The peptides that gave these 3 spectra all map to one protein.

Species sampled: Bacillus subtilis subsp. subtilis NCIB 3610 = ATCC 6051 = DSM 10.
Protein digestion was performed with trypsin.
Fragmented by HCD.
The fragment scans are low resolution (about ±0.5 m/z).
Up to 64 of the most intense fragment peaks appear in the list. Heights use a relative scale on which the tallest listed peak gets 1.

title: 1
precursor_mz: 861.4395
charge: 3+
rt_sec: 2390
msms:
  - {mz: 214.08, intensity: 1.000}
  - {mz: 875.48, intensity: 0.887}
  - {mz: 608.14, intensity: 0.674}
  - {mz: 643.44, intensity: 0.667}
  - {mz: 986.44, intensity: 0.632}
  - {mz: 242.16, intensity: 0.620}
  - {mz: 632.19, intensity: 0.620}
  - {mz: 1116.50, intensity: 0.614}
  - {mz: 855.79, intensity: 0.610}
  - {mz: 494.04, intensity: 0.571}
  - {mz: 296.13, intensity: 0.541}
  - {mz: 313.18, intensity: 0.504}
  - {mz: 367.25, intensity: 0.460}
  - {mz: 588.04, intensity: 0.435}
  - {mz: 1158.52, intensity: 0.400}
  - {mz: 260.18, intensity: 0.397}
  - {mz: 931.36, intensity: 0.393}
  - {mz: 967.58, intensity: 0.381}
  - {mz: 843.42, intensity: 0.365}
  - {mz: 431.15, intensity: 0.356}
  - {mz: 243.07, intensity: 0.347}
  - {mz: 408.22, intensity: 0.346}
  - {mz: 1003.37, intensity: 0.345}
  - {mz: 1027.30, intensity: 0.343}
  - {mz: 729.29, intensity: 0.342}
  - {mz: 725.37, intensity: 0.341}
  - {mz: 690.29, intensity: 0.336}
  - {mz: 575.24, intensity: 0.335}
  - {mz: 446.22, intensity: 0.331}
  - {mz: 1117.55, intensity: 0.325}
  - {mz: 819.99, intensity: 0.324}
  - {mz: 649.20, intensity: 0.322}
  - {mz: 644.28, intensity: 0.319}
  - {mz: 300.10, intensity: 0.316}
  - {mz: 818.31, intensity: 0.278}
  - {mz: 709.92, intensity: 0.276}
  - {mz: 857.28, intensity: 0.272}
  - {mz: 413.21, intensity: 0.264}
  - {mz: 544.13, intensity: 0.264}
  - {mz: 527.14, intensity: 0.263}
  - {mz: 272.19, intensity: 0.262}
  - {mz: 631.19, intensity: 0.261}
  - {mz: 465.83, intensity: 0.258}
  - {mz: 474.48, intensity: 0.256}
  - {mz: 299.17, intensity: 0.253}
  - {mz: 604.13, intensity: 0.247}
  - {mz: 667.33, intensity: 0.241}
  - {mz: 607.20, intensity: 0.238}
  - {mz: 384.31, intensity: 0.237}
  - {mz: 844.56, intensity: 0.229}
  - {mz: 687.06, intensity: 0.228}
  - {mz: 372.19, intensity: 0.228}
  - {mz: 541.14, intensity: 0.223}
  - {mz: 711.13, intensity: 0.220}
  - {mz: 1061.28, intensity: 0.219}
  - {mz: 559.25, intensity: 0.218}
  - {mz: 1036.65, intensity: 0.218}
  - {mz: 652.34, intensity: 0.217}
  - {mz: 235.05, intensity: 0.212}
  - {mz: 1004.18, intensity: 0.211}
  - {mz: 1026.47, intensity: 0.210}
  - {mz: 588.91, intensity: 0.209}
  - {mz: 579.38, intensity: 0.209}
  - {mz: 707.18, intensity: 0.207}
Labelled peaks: 260.18 [y2], 446.22 [y3], 575.24 [y4], 690.29 [y5], 875.48 [y7], 1003.37 [y8], 1116.50 [y9], 967.58 [y16(2+)], 242.16 [b2], 313.18 [b3], 384.31 [b4], 649.20 [b6], 431.15 [b8(2+)], 652.34 [b12(2+)], 843.42 [b8-H2O], 579.38 [b11-H2O(2+)], 214.08 [a2], 818.31 [y6 or y13(2+)], 855.79 [precursor-H2O(3+)], 844.56 [b8-H2O+i], 1004.18 [y8+i], 1117.55 [y9+i]
Interpretation: QLAAQHPDSINQYIQGKDEWIK 99%

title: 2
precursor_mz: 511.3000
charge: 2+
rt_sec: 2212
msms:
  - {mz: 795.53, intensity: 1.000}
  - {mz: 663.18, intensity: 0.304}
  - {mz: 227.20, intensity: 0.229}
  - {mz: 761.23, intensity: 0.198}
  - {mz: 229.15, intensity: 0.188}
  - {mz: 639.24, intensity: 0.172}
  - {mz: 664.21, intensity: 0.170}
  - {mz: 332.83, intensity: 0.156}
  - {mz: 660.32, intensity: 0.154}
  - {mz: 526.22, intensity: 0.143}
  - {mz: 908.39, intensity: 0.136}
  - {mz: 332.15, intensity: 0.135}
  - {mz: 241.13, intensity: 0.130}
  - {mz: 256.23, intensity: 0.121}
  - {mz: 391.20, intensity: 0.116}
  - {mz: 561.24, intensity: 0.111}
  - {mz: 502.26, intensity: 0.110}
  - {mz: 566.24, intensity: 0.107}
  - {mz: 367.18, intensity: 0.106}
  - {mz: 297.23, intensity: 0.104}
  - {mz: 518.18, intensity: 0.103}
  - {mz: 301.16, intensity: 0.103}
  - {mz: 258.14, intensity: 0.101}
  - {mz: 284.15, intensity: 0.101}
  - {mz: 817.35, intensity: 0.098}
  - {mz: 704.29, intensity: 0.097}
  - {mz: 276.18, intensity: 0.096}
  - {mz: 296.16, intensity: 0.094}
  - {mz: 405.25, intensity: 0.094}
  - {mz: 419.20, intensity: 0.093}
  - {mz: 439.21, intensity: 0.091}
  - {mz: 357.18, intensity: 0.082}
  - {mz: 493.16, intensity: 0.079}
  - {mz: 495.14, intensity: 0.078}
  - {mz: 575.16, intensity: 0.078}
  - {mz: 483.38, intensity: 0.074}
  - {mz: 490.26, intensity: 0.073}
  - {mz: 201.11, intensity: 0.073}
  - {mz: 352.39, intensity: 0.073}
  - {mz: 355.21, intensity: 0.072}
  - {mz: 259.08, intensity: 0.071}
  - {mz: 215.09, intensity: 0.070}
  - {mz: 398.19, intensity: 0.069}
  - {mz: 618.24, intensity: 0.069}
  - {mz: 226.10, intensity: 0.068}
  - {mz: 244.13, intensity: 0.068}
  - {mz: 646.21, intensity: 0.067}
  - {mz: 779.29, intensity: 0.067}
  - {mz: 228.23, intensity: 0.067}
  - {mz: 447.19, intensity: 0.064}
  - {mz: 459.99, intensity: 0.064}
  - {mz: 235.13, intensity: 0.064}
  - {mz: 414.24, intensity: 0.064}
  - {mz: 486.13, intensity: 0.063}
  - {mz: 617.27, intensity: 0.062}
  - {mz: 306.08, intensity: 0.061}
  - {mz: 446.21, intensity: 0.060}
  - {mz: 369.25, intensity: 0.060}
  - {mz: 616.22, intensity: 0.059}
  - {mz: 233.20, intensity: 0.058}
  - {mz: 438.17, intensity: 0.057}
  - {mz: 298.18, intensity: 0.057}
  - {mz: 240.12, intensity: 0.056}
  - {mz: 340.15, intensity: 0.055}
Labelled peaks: 276.18 [y2], 439.21 [y3], 526.22 [y4], 639.24 [y5], 795.53 [y7], 398.19 [y7(2+)], 908.39 [y8], 227.20 [b2], 284.15 [b3], 258.14 [y2-H2O], 256.23 [a3], 355.21 [a4], 502.26 [precursor-H2O(2+)]
Interpretation: LIGVISYEK 99%

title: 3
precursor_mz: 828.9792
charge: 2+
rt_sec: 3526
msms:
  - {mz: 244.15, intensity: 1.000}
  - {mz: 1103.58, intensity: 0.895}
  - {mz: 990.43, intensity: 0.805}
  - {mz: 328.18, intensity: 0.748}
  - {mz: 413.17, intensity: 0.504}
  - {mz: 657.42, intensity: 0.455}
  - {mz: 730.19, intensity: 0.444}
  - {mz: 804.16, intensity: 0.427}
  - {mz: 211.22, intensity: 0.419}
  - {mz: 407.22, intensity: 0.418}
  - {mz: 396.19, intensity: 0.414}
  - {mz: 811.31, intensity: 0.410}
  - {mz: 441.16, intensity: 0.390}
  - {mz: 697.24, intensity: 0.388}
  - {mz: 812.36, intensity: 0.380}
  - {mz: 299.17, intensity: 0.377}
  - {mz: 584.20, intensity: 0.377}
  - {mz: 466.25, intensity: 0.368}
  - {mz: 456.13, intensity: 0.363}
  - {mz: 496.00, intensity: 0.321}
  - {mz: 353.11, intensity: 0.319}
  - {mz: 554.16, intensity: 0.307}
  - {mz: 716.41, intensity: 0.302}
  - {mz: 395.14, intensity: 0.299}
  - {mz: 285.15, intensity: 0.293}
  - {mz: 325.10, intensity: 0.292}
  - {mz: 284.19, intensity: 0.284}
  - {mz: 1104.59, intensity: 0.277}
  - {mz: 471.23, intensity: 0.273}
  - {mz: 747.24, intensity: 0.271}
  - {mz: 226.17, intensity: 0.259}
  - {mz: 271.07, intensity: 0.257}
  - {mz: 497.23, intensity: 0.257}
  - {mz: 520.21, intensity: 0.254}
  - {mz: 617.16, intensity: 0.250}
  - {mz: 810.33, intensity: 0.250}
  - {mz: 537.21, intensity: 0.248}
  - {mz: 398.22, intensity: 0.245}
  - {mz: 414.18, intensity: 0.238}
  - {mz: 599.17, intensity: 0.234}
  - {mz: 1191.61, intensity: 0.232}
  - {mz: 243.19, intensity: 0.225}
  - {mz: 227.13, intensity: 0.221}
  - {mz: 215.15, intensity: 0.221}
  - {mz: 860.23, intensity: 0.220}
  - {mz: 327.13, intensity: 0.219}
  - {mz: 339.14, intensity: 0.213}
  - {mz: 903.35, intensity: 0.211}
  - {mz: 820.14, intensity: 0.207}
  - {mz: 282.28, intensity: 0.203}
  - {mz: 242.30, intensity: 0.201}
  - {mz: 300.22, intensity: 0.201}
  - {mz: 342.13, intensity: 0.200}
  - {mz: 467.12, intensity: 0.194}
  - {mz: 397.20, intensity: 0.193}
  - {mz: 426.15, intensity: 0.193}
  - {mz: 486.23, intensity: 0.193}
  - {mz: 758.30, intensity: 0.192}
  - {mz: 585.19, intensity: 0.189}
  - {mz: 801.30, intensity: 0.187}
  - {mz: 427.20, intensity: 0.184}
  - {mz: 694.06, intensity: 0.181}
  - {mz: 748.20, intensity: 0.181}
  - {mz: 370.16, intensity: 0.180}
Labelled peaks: 244.15 [y2], 407.22 [y3], 520.21 [y4], 657.42 [y5], 804.16 [y6], 903.35 [y7], 990.43 [y8], 496.00 [y8(2+)], 1103.58 [y9], 694.06 [y12(2+)], 271.07 [b3], 328.18 [b4], 441.16 [b5], 554.16 [b6], 226.17 [y2-H2O], 537.21 [b6-NH3], 243.19 [a3], 820.14 [precursor-H2O(2+)], 1104.59 [y9+i]
Interpretation: AAQGLLLSVFHLYPK 99%

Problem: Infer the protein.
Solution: UPF0157 protein YqkA (yqkA, P54564).

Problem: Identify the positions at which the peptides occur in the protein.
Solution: LIGVISYEK (62-70), AAQGLLLSVFHLYPK (137-151), QLAAQHPDSINQYIQGKDEWIK (287-308).

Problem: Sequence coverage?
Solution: Residues covered: 46; residues in the protein: 343; coverage: 13%.